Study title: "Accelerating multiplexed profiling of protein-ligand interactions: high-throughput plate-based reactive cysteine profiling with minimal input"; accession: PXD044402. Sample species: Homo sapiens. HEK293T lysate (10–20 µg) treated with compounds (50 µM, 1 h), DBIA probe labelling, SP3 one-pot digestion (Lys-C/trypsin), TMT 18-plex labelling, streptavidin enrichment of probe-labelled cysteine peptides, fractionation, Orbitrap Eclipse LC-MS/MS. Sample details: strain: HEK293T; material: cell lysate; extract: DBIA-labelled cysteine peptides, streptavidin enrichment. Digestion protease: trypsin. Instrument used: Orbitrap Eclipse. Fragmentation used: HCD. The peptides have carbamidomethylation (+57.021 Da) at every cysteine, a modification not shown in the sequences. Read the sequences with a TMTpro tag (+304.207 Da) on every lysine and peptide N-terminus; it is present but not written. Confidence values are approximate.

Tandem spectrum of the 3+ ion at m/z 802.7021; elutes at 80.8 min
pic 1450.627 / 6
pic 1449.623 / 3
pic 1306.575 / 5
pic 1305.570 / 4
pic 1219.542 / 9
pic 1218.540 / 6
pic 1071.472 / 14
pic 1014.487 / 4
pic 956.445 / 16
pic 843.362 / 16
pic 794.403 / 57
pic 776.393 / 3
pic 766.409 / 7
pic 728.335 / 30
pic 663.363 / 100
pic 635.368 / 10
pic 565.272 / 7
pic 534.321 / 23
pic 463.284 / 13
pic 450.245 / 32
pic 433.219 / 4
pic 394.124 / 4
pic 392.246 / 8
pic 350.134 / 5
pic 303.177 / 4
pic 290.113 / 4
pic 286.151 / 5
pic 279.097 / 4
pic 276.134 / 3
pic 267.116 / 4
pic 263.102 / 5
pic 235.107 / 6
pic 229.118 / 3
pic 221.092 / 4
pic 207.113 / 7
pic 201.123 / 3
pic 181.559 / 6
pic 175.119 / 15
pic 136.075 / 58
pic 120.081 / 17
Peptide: SAAEMYGSSFDLDYDFQR
Probability: 0.99
Alternative assignments: none close
Formula: C100[13C]7H153N23[15N]2O36S | Calculated monoisotopic mass: 2405.0806 Da | Mass error: +1.6 ppm | Intensity explained: 95% | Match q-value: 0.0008 | Source protein: Isoform C1 of Heterogeneous nuclear ribonucleoproteins C1/C2 (HNRNPC, P07910-2) | Neutral mass: 2405.084 Da | Order taken from the database: none
Annotation: 120.081 immonium F | 136.075 immonium Y | 175.119 y1 | 201.123 internal DL-28 | 207.113 internal SF-28 | 221.092 internal YG | 229.118 internal DL | 235.107 internal SF | 263.102 internal FD | 276.134 internal FQ | 279.097 internal DY | 286.151 y2-17 | 303.177 y2 | 350.134 internal SFD | 392.246 b1 | 394.124 internal DYD | 433.219 y3-17 | 450.245 y3 | 463.284 b2 | 534.321 b3 | 565.272 y4 | 635.368 a4 | 663.363 b4 | 728.335 y5 | 766.409 a5 | 776.393 b5-18 | 794.403 b5 | 843.362 y6 | 956.445 y7 | 1014.487 b7 | 1071.472 y8 | 1218.540 y9 | 1305.570 y10 | 1306.575 y10 13C | 1449.623 y12